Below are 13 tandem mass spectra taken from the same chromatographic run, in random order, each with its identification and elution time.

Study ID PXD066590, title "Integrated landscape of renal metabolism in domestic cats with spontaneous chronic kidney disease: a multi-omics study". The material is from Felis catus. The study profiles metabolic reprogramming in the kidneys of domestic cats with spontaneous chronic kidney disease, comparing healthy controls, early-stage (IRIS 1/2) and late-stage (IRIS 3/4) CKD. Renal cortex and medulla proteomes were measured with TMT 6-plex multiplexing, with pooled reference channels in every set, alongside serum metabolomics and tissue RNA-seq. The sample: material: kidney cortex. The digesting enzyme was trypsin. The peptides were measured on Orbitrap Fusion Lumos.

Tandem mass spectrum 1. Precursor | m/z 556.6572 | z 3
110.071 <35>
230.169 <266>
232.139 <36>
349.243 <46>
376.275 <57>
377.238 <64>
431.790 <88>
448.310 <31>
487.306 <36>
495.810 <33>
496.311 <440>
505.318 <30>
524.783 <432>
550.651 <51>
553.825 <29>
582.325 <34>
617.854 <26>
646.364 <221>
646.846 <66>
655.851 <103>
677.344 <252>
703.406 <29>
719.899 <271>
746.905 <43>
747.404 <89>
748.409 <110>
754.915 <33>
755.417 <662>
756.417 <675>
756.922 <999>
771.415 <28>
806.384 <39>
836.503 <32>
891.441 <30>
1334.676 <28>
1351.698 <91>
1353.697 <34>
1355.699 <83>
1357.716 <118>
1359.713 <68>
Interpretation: (tmt)-FGQDEK(tmt)EK(tmt), probability 99%
Fragment matches: y1 = 376.275 | y2 = 505.318 | y3++ = 431.790 | y4++ = 496.311 | y5++ = 553.825 | y6++ = 617.854 | y7++ = 646.364 | b1 = 377.238 | b4 = 677.344 | b5 = 806.384 | b6++ = 582.325 | b7++ = 646.846 | y2-H2O = 487.306 | a1 = 349.243 | p-H2O+++ = 550.651 | tag ion = 230.169
Retention time: 30.3 min

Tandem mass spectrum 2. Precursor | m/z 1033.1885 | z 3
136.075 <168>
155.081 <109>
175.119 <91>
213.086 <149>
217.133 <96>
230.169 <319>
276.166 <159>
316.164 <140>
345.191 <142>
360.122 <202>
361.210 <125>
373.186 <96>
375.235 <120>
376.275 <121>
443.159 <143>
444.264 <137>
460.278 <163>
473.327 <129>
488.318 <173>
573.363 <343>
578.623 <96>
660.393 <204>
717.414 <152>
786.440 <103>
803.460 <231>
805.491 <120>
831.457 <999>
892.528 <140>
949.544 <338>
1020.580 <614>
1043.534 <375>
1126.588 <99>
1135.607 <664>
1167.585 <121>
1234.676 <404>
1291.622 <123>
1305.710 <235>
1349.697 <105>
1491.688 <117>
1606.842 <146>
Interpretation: (tmt)-MVLSGNPDM(ox)TAEGPFAVDAGSGFLLVTR, probability 99%
Fragment matches: y1 = 175.119 | y2 = 276.166 | y3 = 375.235 | y4 = 488.318 | y7 = 805.491 | y8 = 892.528 | y9 = 949.544 | y10 = 1020.580 | y11 = 1135.607 | y12 = 1234.676 | y13 = 1305.710 | y16 = 1606.842 | b1 = 361.210 | b2 = 460.278 | b3 = 573.363 | b4 = 660.393 | b5 = 717.414 | b6 = 831.457 | b8 = 1043.534 | b10 = 1291.622 | b12 = 1491.688 | a6 = 803.460 | internal GP = 155.081 | internal PD = 213.086 | internal PFA = 316.164 | internal PDM(ox) = 360.122 | internal GPFA = 373.186 | tag ion = 230.169
Retention time: 155.8 min

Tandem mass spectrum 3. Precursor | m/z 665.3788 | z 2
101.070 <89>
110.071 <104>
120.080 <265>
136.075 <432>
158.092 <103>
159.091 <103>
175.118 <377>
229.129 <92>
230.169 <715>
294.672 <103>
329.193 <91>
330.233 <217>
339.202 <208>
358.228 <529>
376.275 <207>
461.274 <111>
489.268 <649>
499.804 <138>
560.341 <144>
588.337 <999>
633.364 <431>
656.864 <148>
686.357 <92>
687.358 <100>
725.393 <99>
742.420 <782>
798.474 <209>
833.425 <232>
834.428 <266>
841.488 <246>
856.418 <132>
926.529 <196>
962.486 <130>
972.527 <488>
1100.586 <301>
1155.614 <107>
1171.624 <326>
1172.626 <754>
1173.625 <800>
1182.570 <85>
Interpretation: (tmt)-QMVPLQASAR, probability 99%
Fragment matches: y1 = 175.118 | y7 = 742.420 | y8 = 841.488 | y9 = 972.527 | b1 = 358.228 | b2 = 489.268 | b3 = 588.337 | b5 = 798.474 | b6 = 926.529 | y1-NH3 = 158.092 | y2-NH3 = 229.129 | y7-NH3 = 725.393 | a1 = 330.233 | a2 = 461.274 | a3 = 560.341 | p-NH3++ = 656.864 | internal PLQ = 339.202 | immonium Q = 101.070 | tag ion = 230.169
Retention time: 46.4 min

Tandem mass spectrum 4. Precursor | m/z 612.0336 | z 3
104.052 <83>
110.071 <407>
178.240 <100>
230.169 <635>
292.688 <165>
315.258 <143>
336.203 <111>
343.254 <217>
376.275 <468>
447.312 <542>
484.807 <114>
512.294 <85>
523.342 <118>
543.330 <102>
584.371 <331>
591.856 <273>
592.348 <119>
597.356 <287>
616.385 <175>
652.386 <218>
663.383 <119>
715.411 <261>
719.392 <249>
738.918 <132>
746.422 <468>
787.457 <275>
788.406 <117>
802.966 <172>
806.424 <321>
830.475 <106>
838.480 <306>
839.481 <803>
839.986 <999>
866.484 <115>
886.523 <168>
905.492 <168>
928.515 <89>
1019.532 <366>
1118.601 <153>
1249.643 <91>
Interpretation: (tmt)-IATTPVRVDEFK(tmt), probability 99%
Fragment matches: y1 = 376.275 | y2 = 523.342 | y3 = 652.386 | y5 = 866.484 | y11++ = 746.422 | b1 = 343.254 | b4 = 616.385 | b7++ = 484.807 | b9++ = 591.856 | a1 = 315.258 | tag ion = 230.169
Retention time: 93.9 min

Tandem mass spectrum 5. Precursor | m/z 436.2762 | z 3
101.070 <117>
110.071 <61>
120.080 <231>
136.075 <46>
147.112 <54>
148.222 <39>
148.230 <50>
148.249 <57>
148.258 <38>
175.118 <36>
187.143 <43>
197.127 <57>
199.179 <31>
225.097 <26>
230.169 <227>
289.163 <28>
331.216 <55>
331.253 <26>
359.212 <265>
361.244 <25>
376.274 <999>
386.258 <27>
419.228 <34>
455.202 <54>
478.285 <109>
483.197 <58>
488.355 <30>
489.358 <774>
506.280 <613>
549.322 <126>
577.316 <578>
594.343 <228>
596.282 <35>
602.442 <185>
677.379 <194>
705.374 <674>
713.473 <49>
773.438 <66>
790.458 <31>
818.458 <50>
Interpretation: (tmt)-EFAQIIK(tmt), probability 98%
Fragment matches: y1 = 376.274 | y2 = 489.358 | y3 = 602.442 | b1 = 359.212 | b2 = 506.280 | b3 = 577.316 | b4 = 705.374 | b5 = 818.458 | y4-NH3 = 713.473 | a1 = 331.216 | a2 = 478.285 | a3 = 549.322 | a4 = 677.379 | a5 = 790.458 | immonium Q = 101.070 | immonium F = 120.080 | tag ion = 230.169
Retention time: 101.4 min

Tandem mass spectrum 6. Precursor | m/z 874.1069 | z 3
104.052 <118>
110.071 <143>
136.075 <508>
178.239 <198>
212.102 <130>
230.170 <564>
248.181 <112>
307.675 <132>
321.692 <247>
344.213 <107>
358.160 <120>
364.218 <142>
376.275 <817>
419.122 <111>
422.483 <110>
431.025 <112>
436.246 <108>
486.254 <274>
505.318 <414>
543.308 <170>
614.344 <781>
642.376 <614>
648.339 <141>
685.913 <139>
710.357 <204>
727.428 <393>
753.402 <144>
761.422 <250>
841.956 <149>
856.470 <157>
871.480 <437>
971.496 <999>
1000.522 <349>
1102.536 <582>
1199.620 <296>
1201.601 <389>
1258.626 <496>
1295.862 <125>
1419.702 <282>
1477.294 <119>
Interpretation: (tmt)-NAQAIEDMVGYAQETQHEK(tmt), probability 99%
Fragment matches: y1 = 376.275 | y2 = 505.318 | y3 = 642.376 | y3++ = 321.692 | y5 = 871.480 | y5++ = 436.246 | y6 = 1000.522 | y8 = 1199.620 | y10 = 1419.702 | y10++ = 710.357 | b1 = 344.213 | b3 = 543.308 | b4 = 614.344 | b5 = 727.428 | b6 = 856.470 | b7 = 971.496 | b8 = 1102.536 | b9 = 1201.601 | b10 = 1258.626 | y4-NH3 = 753.402 | internal IED = 358.160 | immonium M = 104.052 | immonium H = 110.071 | immonium Y = 136.075 | tag ion = 230.170
Retention time: 118.0 min

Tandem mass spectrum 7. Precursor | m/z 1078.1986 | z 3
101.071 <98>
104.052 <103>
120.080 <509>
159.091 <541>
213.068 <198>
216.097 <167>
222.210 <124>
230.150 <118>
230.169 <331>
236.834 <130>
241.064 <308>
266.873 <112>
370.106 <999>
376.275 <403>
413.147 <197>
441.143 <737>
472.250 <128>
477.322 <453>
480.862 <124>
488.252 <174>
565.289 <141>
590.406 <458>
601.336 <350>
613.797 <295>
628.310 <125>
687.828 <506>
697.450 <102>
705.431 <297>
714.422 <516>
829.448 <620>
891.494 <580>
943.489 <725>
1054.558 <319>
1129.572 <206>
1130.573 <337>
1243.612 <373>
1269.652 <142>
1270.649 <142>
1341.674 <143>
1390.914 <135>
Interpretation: (tmt)-EEILDNWNMFVGSQATNYGEDLTK(tmt), probability 99%
Fragment matches: y1 = 376.275 | y2 = 477.322 | y3 = 590.406 | y4 = 705.431 | y6 = 891.494 | y7 = 1054.558 | y9 = 1269.652 | b2 = 488.252 | b3 = 601.336 | b4 = 714.422 | b5 = 829.448 | b6 = 943.489 | b7 = 1129.572 | b8 = 1243.612 | internal SQ = 216.097 | immonium Q = 101.071 | immonium M = 104.052 | immonium F = 120.080 | immonium W = 159.091 | tag ion = 230.169 | y9 isotope = 1270.649
Retention time: 155.3 min

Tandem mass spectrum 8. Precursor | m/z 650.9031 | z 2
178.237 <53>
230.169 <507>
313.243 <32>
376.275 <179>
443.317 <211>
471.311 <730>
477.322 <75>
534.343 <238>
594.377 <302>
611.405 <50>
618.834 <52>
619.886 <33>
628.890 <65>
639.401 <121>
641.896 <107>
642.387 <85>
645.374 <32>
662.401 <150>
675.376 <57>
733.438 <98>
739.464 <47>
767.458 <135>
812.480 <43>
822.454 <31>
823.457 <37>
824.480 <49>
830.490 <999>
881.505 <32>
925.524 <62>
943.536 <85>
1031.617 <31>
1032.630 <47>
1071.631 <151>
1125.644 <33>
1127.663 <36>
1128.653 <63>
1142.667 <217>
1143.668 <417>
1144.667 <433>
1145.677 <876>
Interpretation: (ac)-AK(tmt)PAQGTK(tmt), probability 99%
Fragment matches: y1 = 376.275 | y2 = 477.322 | y3 = 534.343 | y4 = 662.401 | y5 = 733.438 | y6 = 830.490 | y7++ = 594.377 | b2 = 471.311 | b4 = 639.401 | b5 = 767.458 | b6 = 824.480 | b7 = 925.524 | y4-NH3 = 645.374 | y6-H2O = 812.480 | a2 = 443.317 | a4 = 611.405 | a5 = 739.464 | p-H2O++ = 641.896 | p-NH3++ = 642.387 | tag ion = 230.169
Retention time: 23.4 min

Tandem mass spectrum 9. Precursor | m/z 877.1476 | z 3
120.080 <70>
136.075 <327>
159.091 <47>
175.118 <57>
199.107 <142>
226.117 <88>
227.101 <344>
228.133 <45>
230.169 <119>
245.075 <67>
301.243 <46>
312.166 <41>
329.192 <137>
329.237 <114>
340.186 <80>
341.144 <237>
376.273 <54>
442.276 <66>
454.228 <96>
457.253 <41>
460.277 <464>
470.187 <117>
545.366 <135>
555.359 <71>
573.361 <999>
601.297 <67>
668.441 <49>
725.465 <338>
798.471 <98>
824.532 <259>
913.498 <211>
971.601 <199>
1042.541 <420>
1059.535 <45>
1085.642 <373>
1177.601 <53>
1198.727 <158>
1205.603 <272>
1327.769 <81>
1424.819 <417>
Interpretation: (tmt)-VMIPQDEYPEINFVGLLIGPR, probability 99%
Fragment matches: y1 = 175.118 | y3 = 329.192 | y4 = 442.276 | y5 = 555.359 | y6 = 668.441 | y7 = 725.465 | y8 = 824.532 | y9 = 971.601 | y10 = 1085.642 | y11 = 1198.727 | y12 = 1327.769 | y13 = 1424.819 | b1 = 329.237 | b2 = 460.277 | b3 = 573.361 | b5 = 798.471 | b6 = 913.498 | b7 = 1042.541 | b8 = 1205.603 | y3-NH3 = 312.166 | a1 = 301.243 | a3 = 545.366 | a8 = 1177.601 | internal PE-CO = 199.107 | internal PQ = 226.117 | internal PE = 227.101 | internal IN = 228.133 | internal DE = 245.075 | internal PEI = 340.186 | internal PQD = 341.144 | internal IPQD = 454.228 | internal PQDE = 470.187 | internal PEINF = 601.297 | immonium F = 120.080 | immonium Y = 136.075 | tag ion = 230.169
Retention time: 165.4 min

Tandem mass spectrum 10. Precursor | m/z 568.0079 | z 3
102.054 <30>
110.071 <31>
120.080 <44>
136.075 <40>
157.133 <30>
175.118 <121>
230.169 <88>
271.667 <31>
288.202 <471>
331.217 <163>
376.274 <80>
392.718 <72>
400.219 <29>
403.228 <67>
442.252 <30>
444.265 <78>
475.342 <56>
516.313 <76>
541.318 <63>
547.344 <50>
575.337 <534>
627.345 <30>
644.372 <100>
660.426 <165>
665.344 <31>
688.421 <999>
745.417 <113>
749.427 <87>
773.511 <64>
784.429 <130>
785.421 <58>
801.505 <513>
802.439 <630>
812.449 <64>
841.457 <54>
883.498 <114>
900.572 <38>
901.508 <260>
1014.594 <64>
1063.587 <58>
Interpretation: (tmt)-TPFLLVGTQIDLR, probability 99%
Fragment matches: y1 = 175.118 | y2 = 288.202 | y3 = 403.228 | y4 = 516.313 | y5 = 644.372 | y6 = 745.417 | y7 = 802.439 | y8 = 901.508 | y9 = 1014.594 | b1 = 331.217 | b3 = 575.337 | b4 = 688.421 | b5 = 801.505 | b6 = 900.572 | y5-NH3 = 627.345 | y7-H2O = 784.429 | y7-H2O++ = 392.718 | y8-H2O = 883.498 | y8-H2O++ = 442.252 | a3 = 547.344 | a4 = 660.426 | a5 = 773.511 | internal GTQI = 400.219 | immonium F = 120.080 | tag ion = 230.169
Retention time: 149.7 min

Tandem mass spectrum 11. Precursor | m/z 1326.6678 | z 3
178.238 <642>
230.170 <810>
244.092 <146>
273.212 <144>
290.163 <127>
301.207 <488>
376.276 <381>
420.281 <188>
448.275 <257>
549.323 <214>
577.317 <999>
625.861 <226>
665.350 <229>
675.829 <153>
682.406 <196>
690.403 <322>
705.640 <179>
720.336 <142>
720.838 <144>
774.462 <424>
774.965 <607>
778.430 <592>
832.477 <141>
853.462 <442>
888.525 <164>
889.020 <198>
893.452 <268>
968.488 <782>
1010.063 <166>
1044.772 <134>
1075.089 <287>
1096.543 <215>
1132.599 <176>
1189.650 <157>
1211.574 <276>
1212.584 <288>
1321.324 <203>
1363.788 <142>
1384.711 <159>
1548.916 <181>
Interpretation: (tmt)-AFELYDQDGNGYIDENELDALLK(tmt)DLC(cam)EK(tmt), probability 99%
Fragment matches: y1 = 376.276 | y3 = 665.350 | y4 = 778.430 | y5 = 893.452 | y6++ = 625.861 | y7 = 1363.788 | y7++ = 682.406 | y9++ = 774.462 | y11++ = 888.525 | y13++ = 1010.063 | b1 = 301.207 | b2 = 448.275 | b3 = 577.317 | b4 = 690.403 | b5 = 853.462 | b6 = 968.488 | b7 = 1096.543 | b8 = 1211.574 | a1 = 273.212 | a2 = 420.281 | a3 = 549.323 | internal DQ = 244.092 | tag ion = 230.170 | y9++ isotope = 774.965 | y11++ isotope = 889.020 | b8 isotope = 1212.584
Retention time: 160.7 min

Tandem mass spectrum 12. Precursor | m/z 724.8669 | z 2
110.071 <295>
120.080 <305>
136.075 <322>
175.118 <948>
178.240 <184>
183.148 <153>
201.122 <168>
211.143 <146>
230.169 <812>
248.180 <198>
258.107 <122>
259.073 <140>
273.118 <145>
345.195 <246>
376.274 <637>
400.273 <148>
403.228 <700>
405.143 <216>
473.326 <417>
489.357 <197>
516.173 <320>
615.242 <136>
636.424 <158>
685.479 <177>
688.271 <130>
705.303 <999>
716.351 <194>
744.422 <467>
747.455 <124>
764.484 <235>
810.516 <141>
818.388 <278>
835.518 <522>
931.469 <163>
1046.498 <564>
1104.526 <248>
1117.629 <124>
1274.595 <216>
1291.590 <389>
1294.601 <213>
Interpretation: (tmt)-DMNDILDLDR, probability 99%
Fragment matches: y1 = 175.118 | y3 = 403.228 | y6 = 744.422 | y9 = 1104.526 | b1 = 345.195 | b4 = 705.303 | b5 = 818.388 | b6 = 931.469 | b7 = 1046.498 | b9 = 1274.595 | y2-NH3 = 273.118 | b4-NH3 = 688.271 | p-NH3++ = 716.351 | tag ion = 230.169
Retention time: 130.5 min

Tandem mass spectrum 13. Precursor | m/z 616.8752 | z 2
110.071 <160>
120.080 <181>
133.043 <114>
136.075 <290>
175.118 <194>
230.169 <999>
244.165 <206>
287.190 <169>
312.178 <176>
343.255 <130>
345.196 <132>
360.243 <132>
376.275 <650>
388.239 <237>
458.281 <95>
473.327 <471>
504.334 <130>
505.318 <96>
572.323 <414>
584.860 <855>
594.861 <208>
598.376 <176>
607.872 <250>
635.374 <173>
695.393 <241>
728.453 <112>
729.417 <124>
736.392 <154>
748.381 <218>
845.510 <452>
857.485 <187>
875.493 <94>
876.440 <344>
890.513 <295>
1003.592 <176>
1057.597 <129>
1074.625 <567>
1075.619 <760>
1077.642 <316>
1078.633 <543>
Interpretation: (tmt)-GTPLMQK(tmt), probability 98%
Fragment matches: y1 = 376.275 | y2 = 504.334 | y3 = 635.374 | y5 = 845.510 | b1 = 287.190 | b2 = 388.239 | b4 = 598.376 | b5 = 729.417 | a2 = 360.243 | p-H2O++ = 607.872 | tag ion = 230.169
Retention time: 45.0 min